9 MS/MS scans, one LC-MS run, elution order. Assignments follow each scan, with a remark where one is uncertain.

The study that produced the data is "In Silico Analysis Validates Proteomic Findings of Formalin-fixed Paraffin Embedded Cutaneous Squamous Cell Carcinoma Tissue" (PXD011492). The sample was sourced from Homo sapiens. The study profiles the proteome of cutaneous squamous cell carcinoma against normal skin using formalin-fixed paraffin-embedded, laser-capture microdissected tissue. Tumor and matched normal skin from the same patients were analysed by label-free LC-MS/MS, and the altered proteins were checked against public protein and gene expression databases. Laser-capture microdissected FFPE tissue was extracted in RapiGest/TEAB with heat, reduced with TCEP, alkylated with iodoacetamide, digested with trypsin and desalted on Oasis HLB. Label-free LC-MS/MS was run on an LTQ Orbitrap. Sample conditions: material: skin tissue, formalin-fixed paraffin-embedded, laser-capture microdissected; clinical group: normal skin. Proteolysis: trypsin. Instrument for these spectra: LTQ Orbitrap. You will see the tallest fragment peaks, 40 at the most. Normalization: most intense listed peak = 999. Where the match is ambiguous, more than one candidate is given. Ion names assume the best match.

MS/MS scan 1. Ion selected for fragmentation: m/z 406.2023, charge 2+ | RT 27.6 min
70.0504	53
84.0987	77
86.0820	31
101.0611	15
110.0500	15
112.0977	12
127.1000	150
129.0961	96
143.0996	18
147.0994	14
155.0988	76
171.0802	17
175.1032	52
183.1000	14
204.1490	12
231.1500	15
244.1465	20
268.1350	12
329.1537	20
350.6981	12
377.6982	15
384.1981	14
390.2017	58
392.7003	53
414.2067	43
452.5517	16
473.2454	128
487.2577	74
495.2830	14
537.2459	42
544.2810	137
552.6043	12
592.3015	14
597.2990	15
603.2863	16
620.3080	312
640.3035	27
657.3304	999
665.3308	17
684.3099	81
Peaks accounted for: y5 (487.2577), y6 (544.2810), y7 (657.3304), y8++ (377.6982), y7-NH3 (640.3035)
Candidates, best first:
#1 GPP(+15.99)GPAGSR | 70%
#2 none of these | 30%

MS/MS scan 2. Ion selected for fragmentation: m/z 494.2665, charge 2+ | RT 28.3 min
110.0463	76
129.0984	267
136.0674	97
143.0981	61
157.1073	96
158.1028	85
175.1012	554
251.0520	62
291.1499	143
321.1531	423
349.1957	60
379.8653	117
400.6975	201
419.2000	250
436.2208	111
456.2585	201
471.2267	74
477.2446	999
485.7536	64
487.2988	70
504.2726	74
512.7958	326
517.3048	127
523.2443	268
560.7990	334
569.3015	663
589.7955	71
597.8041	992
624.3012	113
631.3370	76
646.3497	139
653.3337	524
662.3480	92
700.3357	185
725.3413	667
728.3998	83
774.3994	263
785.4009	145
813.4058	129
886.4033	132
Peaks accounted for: y4 (517.3048), y5 (646.3497), y6 (774.3994), b3 (471.2267), b5 (700.3357), b6 (813.4058), y1-H2O (157.1073), p-NH3++ (485.7536)
Candidates, best first:
#1 (+57.02)-RQEQTLR | 25%
#2 none of these | 75%

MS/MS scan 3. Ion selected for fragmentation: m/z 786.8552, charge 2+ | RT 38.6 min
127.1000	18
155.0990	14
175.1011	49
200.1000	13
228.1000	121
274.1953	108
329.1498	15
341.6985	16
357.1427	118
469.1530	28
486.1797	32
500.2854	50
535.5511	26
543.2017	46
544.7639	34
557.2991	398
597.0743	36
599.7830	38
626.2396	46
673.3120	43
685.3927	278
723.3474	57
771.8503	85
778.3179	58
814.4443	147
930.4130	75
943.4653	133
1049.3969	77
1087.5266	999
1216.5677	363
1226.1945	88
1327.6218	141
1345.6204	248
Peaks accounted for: y4 (500.2854), y5 (557.2991), y6 (685.3927), y7 (814.4443), y10 (1087.5266), y11 (1216.5677), y12 (1345.6204), y12++ (673.3120), b2 (228.1000), b3 (357.1427), b4 (486.1797), b5 (543.2017), y11-H2O++ (599.7830), y12-H2O (1327.6218), b4-NH3 (469.1530), a2 (200.1000), a3 (329.1498)
Candidates, best first:
#1 (+26.02)-SNEEGSEEKGPEVR | 70%
#2 none of these | 30%

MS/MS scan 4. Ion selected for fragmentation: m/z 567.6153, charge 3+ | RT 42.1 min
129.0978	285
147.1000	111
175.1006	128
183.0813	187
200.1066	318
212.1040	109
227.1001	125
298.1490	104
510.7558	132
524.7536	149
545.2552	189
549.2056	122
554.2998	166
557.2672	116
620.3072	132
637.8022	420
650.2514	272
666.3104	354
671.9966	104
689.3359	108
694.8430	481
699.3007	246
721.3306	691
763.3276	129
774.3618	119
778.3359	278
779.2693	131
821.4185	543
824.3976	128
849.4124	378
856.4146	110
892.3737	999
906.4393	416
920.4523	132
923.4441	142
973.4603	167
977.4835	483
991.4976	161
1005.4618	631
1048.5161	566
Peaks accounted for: y7 (721.3306), y8 (906.4393), y9 (977.4835), y10 (1048.5161), y10++ (524.7536), y12++ (637.8022), y13++ (666.3104), y14++ (694.8430), b2 (200.1066)
Candidates, best first:
#1 AQLGGPEAAK(+57.02)SDETAAK | 30%
#2 AQLGGPE(+57.02)AAKSDETAAK | 5%
#3 none of these | 65%
The doubt is over which residue is modified.

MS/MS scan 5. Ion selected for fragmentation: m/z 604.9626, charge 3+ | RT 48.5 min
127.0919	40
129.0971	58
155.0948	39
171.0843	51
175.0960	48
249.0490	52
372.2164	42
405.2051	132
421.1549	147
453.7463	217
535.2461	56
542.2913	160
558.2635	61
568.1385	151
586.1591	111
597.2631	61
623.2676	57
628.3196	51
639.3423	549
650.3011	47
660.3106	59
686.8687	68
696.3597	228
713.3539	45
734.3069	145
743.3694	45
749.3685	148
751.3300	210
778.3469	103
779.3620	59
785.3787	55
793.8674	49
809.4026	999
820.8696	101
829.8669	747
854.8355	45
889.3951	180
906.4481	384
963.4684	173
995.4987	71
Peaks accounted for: y4 (372.2164), y6 (542.2913), y7 (639.3423), y8 (696.3597), y9 (809.4026), y9++ (405.2051), y10 (906.4481), y10++ (453.7463), y11 (963.4684), b9 (779.3620), b11-H2O (889.3951), int. PP(+15.99)GPP(+15.99)G (535.2461)
Candidates, best first:
#1 VGPP(+15.99)GPSGNAGPP(+15.99)GPP(+15.99)GPAGK | 35%
#2 none of these | 65%

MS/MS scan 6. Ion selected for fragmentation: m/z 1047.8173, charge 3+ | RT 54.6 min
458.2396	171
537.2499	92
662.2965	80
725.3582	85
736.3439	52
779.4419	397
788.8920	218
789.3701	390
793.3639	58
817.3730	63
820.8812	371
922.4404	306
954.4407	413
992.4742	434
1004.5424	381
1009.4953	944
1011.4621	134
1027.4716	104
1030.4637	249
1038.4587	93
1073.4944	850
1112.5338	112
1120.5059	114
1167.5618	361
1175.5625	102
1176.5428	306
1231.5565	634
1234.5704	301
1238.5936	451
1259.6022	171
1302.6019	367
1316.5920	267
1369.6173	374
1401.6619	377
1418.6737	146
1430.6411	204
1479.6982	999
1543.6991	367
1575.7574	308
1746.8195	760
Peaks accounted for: y4 (458.2396), y6 (662.2965), y10 (1073.4944), y10++ (537.2499), y12 (1231.5565), y13 (1302.6019), y15 (1430.6411), y16 (1543.6991), y17++ (820.8812), y20++ (954.4407), y29++ (1316.5920), y31++ (1401.6619), b16 (1234.5704), b29++ (1176.5428), y10-CH4SO (1009.4953), y13-CH4SO (1238.5936), y16-CH4SO (1479.6982), y19-CH4SO (1746.8195), y20-CH4SO++ (922.4404), b29-H2O++ (1167.5618)
Candidates, best first:
#1 GGAGPP(+15.99)GPEGGKGAAGPP(+15.99)GPP(+15.99)GAAGTP(+15.99)GLQGM(+15.99)PGER | 35%
#2 none of these | 65%

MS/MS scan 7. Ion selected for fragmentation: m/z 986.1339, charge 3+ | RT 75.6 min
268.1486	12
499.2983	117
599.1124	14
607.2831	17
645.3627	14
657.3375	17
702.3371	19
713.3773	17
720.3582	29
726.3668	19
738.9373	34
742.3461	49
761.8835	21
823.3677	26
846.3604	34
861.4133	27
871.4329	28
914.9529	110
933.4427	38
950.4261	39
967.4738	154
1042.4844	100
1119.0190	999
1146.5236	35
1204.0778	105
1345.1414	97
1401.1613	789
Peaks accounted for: y5 (499.2983), y9 (871.4329), y11 (1042.4844), y15++ (742.3461), y24++ (1119.0190), y26++ (1204.0778), y29++ (1345.1414), b7 (607.2831), b8 (720.3582), y10-H2O (967.4738)
Candidates, best first:
#1 GPP(+15.99)GPQGLPGLAGTAGEP(+15.99)GRDGNP(+15.99)GSDGLPGR | 35%
#2 none of these | 65%

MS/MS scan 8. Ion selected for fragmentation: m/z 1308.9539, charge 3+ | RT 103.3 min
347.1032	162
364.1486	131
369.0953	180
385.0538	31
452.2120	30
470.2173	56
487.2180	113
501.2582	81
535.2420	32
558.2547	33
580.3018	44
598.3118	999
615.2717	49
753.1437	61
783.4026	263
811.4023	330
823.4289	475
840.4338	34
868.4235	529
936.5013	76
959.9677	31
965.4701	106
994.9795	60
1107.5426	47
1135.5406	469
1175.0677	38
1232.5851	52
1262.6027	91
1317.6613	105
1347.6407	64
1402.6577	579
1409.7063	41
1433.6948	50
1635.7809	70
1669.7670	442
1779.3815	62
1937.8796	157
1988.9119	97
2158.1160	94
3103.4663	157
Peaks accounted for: y4 (501.2582), y5 (598.3118), y7 (823.4289), y8 (936.5013), y11 (1317.6613), y18 (1988.9119), y18++ (994.9795), b5 (487.2180), b6 (558.2547), b7 (615.2717), b9 (811.4023), b10 (868.4235), b11 (965.4701), b13 (1135.5406), b14 (1232.5851), b16 (1402.6577), b19 (1669.7670), y5-H2O (580.3018), a9 (783.4026), a13 (1107.5426), int. PP(+15.99)GPP(+15.99)G (535.2420)
Candidates, best first:
#1 GRTGDAGPVGPP(+15.99)GPP(+15.99)GP(+15.99)PGPP(+15.99)GPPSAGFDFSFLPQPPQEK | 15%
#2 GRTGDAGPVGPP(+15.99)GPP(+15.99)GPP(+15.99)GP(+15.99)PGPPSAGFDFSFLPQPPQEK | 15%
#3 none of these | 70%
The doubt is over which residue is modified.

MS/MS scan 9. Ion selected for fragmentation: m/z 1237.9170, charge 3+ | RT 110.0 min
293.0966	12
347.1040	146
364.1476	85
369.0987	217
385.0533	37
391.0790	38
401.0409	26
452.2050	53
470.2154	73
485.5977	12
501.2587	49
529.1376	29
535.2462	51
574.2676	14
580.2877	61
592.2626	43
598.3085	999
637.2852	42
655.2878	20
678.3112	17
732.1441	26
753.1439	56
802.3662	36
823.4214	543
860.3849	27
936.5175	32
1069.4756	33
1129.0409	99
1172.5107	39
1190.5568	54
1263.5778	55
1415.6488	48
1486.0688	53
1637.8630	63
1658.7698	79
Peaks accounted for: y4 (501.2587), y5 (598.3085), y7 (823.4214), y8 (936.5175), b8-H2O (637.2852)
Candidates, best first:
#1 TGDAGPVGP(+15.99)P(+15.99)GP(+15.99)PGPPGPP(+15.99)GPPSAGFDFSFLPQPPQEK | 10%
#2 TGDAGPVGP(+15.99)P(+15.99)GP(+15.99)P(+15.99)GPPGPPGPPSAGFDFSFLPQPPQEK | 10%
#3 TGDAGPVGP(+15.99)P(+15.99)GP(+15.99)PGPP(+15.99)GPPGPPSAGFDFSFLPQPPQEK | 10%
#4 none of these | 70%
The doubt is over which residue is modified.